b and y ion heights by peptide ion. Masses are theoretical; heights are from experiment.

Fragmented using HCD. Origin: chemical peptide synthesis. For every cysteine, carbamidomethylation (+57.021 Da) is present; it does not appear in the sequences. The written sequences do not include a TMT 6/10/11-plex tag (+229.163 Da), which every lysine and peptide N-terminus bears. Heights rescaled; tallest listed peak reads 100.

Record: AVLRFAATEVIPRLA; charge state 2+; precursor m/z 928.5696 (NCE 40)
- 203.139 5 "y(2)"
- 301.207 46 "b(1)"
- 359.240 4 "y(3)"
- 400.276 41 "b(2)"
- 456.293 45 "y(4)"
- 513.360 19 "b(3)"
- 569.377 9 "y(5)"
- 594.851 100 "b(9) 2+"
- 644.385 43 "b(10) 2+"
- 668.445 25 "y(6)"
- 669.461 15 "b(4)"
- 672.393 5 "y(12) 2+"
- 700.927 19 "b(11) 2+"
- 827.504 12 "b(13) 2+"
- 898.536 12 "y(8)"
- 969.573 9 "y(9)"
- 1040.610 11 "y(10)"
- 1059.651 4 "b(8)"
- 1187.678 22 "y(11)"
- 1188.694 53 "b(9)"
- 1287.762 20 "b(10)"
- 1400.846 11 "b(11)"

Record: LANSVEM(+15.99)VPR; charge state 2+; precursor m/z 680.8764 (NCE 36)
- 175.119 63 "y(1)"
- 272.172 78 "y(2)"
- 343.254 100 "b(1)"
- 371.240 26 "y(3)"
- 414.291 48 "b(2)"
- 518.276 15 "y(4)"
- 528.334 33 "b(3)"
- 615.366 63 "b(4)"
- 714.435 56 "b(5)"
- 833.419 4 "y(7)"
- 843.477 81 "b(6)"
- 947.461 7 "y(8)"
- 990.513 15 "b(7)"
- 1018.499 11 "y(9)"
- 1089.581 7 "b(8)"
- 1186.634 4 "b(9)"

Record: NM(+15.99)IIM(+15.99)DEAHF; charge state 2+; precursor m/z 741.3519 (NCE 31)
- 303.145 100 "y(2)"
- 344.213 8 "b(1)"
- 374.182 20 "y(3)"
- 491.249 11 "b(2)"
- 503.225 12 "y(4)"
- 604.333 31 "b(3)"
- 618.252 5 "y(5)"
- 658.812 15 "b(9) 2+"
- 717.417 37 "b(4)"
- 765.287 4 "y(6)"
- 864.452 7 "b(5)"
- 878.371 2 "y(7)"
- 979.479 12 "b(6)"
- 1108.522 21 "b(7)"
- 1179.559 40 "b(8)"

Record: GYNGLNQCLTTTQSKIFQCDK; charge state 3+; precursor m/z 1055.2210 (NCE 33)
- 376.276 100 "y(1)"
- 564.298 14 "b(3)"
- 651.333 29 "y(3)"
- 734.403 29 "b(5)"
- 742.421 14 "y(8) 2+"
- 848.446 14 "b(6)"
- 926.460 43 "y(5)"
- 976.505 14 "b(7)"
- 1039.544 29 "y(6)"
- 1063.059 29 "b(15) 2+"

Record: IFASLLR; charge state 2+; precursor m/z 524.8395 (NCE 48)
- 175.119 100 "y(1)"
- 288.203 8 "y(2)"
- 343.254 40 "b(1)"
- 401.287 3 "y(3)"
- 488.319 4 "y(4)"
- 490.323 25 "b(2)"
- 559.356 5 "y(5)"
- 561.360 32 "b(3)"
- 648.392 36 "b(4)"
- 706.425 9 "y(6)"
- 761.476 3 "b(5)"

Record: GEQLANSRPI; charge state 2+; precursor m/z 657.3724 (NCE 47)
- 229.155 78 "y(2)"
- 287.192 19 "b(1)"
- 385.256 5 "y(3)"
- 416.234 47 "b(2)"
- 472.288 9 "y(4)"
- 543.299 8 "b(8) 2+"
- 544.293 100 "b(3)"
- 586.331 3 "y(5)"
- 591.825 1 "b(9) 2+"
- 657.368 58 "y(6)"
- 728.414 23 "b(5)"
- 770.452 4 "y(7)"
- 842.457 12 "b(6)"
- 898.510 5 "y(8)"
- 929.489 8 "b(7)"
- 1085.590 2 "b(8)"

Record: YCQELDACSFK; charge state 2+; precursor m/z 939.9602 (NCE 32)
- 376.276 65 "y(1)"
- 393.234 55 "b(1)"
- 523.344 29 "y(2)"
- 553.264 32 "b(2)"
- 610.376 34 "y(3)"
- 681.323 24 "b(3)"
- 770.407 29 "y(4)"
- 810.365 54 "b(4)"
- 841.444 100 "y(5)"
- 923.449 26 "b(5)"
- 956.471 37 "y(6)"
- 1038.476 86 "b(6)"
- 1069.555 23 "y(7)"
- 1109.513 17 "b(7)"
- 1198.598 12 "y(8)"
- 1269.544 10 "b(8)"
- 1326.656 6 "y(9)"
- 1356.576 6 "b(9)"
- 1486.687 14 "y(10)"
- 1503.645 5 "b(10)"

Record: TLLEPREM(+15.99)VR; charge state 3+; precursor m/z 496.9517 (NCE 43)
- 175.119 51 "y(1)"
- 274.187 12 "y(2)"
- 331.218 49 "b(1)"
- 402.213 18 "y(6) 2+"
- 421.223 2 "y(3)"
- 444.302 100 "b(2)"
- 470.295 12 "b(6) 2+"
- 534.816 10 "b(7) 2+"
- 557.386 63 "b(3)"
- 608.334 4 "b(8) 2+"
- 686.429 51 "b(4)"

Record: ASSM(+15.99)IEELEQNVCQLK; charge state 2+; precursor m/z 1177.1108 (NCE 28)
- 301.207 18 "b(1)"
- 376.276 100 "y(1)"
- 388.239 18 "b(2)"
- 489.360 27 "y(2)"
- 617.418 27 "y(3)"
- 622.307 18 "b(4)"
- 735.391 27 "b(5)"
- 777.449 64 "y(4)"
- 864.433 18 "b(6)"
- 876.517 18 "y(5)"
- 990.560 36 "y(6)"
- 993.476 27 "b(7)"
- 1106.560 27 "b(8)"
- 1118.619 45 "y(7)"
- 1235.603 18 "b(9)"
- 1247.661 27 "y(8)"
- 1360.746 18 "y(9)"
- 1576.773 18 "b(12)"
- 1618.831 9 "y(11)"

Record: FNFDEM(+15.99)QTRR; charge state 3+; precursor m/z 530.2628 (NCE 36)
- 166.114 4 "y(2) 2+"
- 175.119 39 "y(1)"
- 216.638 2 "y(3) 2+"
- 280.667 7 "y(4) 2+"
- 331.220 2 "y(2)"
- 354.185 7 "y(5) 2+"
- 377.239 15 "b(1)"
- 418.706 20 "y(6) 2+"
- 432.268 3 "y(3)"
- 491.282 50 "b(2)"
- 560.326 2 "y(4)"
- 606.775 2 "y(9) 2+"
- 638.350 22 "b(3)"
- 707.835 5 "b(9) 2+"
- 753.377 100 "b(4)"
- 882.419 29 "b(5)"
- 1029.455 1 "b(6)"
- 1212.543 3 "y(9)"

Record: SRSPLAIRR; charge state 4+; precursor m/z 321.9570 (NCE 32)
- 175.119 100 "y(1)"
- 222.656 5 "y(3) 2+"
- 237.155 55 "b(2) 2+"
- 242.498 6 "y(6) 3+"
- 258.174 13 "y(4) 2+"
- 280.671 47 "b(3) 2+"
- 314.716 36 "y(5) 2+"
- 317.202 14 "b(1)"
- 329.198 6 "b(4) 2+"
- 331.220 4 "y(2)"
- 363.243 50 "y(6) 2+"
- 385.740 24 "b(5) 2+"
- 406.759 23 "y(7) 2+"
- 421.258 24 "b(6) 2+"
- 477.800 4 "b(7) 2+"
- 628.425 7 "y(5)"
- 841.509 4 "b(6)"